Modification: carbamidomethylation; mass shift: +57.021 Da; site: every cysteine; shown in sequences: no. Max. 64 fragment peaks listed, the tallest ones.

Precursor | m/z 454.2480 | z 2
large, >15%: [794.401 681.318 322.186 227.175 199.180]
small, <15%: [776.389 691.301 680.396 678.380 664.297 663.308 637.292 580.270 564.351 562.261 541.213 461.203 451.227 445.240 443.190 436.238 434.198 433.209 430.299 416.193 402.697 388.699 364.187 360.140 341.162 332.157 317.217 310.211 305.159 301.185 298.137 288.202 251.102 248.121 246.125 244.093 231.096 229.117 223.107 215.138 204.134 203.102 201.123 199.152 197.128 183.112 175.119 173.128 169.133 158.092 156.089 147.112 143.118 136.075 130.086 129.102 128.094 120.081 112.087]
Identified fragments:
- 112.087: immonium R-NH3
- 120.081: immonium F
- 158.092: y1-NH3
- 175.119: y1
- 197.128: int LT-H2O
- 199.180: a2
- 203.102: int TE-CO
- 215.138: int LT
- 227.175: b2
- 231.096: int TE
- 305.159: y2-NH3
- 310.211: b3-H2O
- 322.186: y2
- 332.157: y5-H2O++
- 341.162: y5++
- 360.140: int TEE
- 388.699: y6-H2O++
- 434.198: y3-NH3
- 445.240: precursor-H2O++
- 451.227: y3
- 562.261: y4-H2O
- 580.270: y4
- 663.308: y5-H2O
- 664.297: y5-NH3
- 681.318: y5
- 776.389: y6-H2O
- 794.401: y6
Candidate: LLTEEFR (prob. 0.99)
Modifications: none
Molecular formula: C41H66N10O13
Monoisotopic mass: 906.4811 Da
Share of listed intensity explained: 71%
Bonds covered: 6 of 6
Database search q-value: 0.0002
Protein's organism: Marchantia polymorpha
Order not shown by the fragments: none

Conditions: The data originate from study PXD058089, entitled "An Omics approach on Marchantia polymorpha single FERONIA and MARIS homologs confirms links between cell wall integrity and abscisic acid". Biological source: Marchantia polymorpha. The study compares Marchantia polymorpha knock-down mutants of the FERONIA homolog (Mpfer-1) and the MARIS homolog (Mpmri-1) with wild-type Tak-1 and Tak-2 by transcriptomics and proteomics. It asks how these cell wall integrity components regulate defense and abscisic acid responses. The sample: run type: fraction series; material: thallus with rhizoids; pooled conditions: Tak-1, Tak-2, Mpfer-1, Mpmri-1; extract: strong cation exchange fractionation; fraction: SCX fraction 6. Proteolysis: trypsin. Acquisition: HCD on Q Exactive Plus.